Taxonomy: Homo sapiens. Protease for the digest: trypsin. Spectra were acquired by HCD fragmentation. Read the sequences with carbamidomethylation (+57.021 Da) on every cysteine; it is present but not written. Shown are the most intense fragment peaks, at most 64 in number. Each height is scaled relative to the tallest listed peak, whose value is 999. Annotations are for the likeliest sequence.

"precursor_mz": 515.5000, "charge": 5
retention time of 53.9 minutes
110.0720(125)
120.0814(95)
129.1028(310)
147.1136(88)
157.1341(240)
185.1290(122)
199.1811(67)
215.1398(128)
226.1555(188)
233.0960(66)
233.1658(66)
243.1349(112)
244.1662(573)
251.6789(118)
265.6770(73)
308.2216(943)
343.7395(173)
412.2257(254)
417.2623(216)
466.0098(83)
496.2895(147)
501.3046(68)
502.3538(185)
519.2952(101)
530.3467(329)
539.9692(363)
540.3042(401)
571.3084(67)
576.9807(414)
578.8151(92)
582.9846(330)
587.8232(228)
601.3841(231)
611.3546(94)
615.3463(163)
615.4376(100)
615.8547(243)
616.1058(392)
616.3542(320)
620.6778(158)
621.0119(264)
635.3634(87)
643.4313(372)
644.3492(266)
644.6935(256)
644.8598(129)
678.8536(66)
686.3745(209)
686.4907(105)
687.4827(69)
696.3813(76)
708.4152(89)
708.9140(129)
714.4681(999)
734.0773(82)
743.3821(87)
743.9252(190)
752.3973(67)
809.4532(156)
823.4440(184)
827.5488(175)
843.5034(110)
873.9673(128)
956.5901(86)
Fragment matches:
  147.1136 y1 +K
  244.1662 y2 +P
  501.3046 y5 +GSL
  615.3463 y6 +N
  823.4440 y8 +HA
  412.2257 y8++
  519.2952 y10++ +TI
  587.8232 y11++ +H
  708.4152 y13++ +KI
  743.9252 y14++ +A
  496.2895 y14+++
  809.4532 y15++ +M
  539.9692 y15+++
  873.9673 y16++ +E
  582.9846 y16+++
  620.6778 y17+++ +L
  417.2623 b3 +LFR
  530.3467 b4 +L
  265.6770 b4++
  643.4313 b5 +I
  714.4681 b6 +A
  827.5488 b7 +L
  956.5901 b8 +E
  129.1028 y1-H2O
  226.1555 y2-H2O
  578.8151 y11-H2O++
  233.1658 a2
  502.3538 a4
  615.4376 a5
  157.1341 internal IA-CO
  185.1290 internal IA
  215.1398 internal TI
  243.1349 internal LE
  110.0720 imm H
  120.0814 imm F
  540.3042 y15+++ iso1
  621.0119 y17+++ iso1
  708.9140 y13++ iso1
Best candidate: LFRLIALEMAKIHTIHANGSLPK
Assignment confidence: fairly confident, 90%
Calculated monoisotopic mass: 2572.4676 Da; Mass error: -1.5 ppm; Explained intensity: 62%; Bonds covered: 15 of 22; Protein: Ethanolamine kinase 2 (ETNK2, Q9NVF9); Protein positions: 171-193; Residues whose order the peaks leave open: L1-R3, K11-I12, T14-I15, H16-A17, G19-L21